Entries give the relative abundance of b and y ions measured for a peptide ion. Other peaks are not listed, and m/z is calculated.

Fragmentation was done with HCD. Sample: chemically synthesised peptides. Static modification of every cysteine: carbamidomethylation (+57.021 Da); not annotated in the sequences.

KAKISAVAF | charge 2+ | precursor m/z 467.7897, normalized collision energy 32
166.086 100 y_1
200.139 3 b_2
237.123 58 y_2
300.197 3 b_6^2+
328.234 6 b_3
349.732 7 b_7^2+
385.250 3 b_8^2+
441.318 5 b_4
528.350 4 b_5
599.388 19 b_6
698.456 34 b_7
735.440 1 y_7
769.493 18 b_8
806.477 2 y_8

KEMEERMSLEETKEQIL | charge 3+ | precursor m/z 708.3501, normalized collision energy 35
132.102 42 y_1
245.186 42 y_2
258.145 32 b_2
389.185 11 b_3
511.226 11 b_8^2+
518.228 11 b_4
567.768 5 b_9^2+
632.289 42 b_10^2+
696.810 53 b_11^2+
747.334 100 b_12^2+
811.382 37 b_13^2+
875.903 58 b_14^2+
933.453 11 y_15^2+
939.932 21 b_15^2+
1021.444 11 b_8
1134.528 11 b_9
1263.571 11 b_10

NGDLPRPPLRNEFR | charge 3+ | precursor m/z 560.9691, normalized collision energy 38
172.072 49 b_2
175.119 66 y_1
226.119 5 y_3^2+
287.099 61 b_3
322.187 100 y_2
400.183 2 b_4
451.230 7 y_3
480.767 5 b_9^2+
514.785 85 y_8^2+
558.817 7 b_10^2+
565.273 20 y_4
615.839 10 b_11^2+
641.362 17 y_10^2+
653.337 7 b_6
680.360 29 b_12^2+
697.904 15 y_11^2+
753.894 10 b_13^2+
755.418 5 y_12^2+
783.929 7 y_13^2+
1028.564 7 y_8

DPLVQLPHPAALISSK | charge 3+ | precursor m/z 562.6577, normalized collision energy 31
147.113 10 y_1
213.087 46 b_2
234.145 11 y_2
321.177 16 y_3
326.171 80 b_3
393.740 26 y_8^2+
425.239 18 b_4
434.261 8 y_4
450.751 1 b_8^2+
462.269 31 y_9^2+
510.795 56 y_10^2+
547.345 6 y_5
553.298 6 b_5
567.338 29 y_11^2+
618.382 6 y_6
631.367 44 y_12^2+
666.382 9 b_6
680.901 100 y_13^2+
689.419 8 y_7
737.443 42 y_14^2+
763.435 23 b_7
785.969 1 y_15^2+
786.472 90 y_8
900.494 2 b_8
923.531 10 y_9
1020.584 86 y_10
1133.668 11 y_11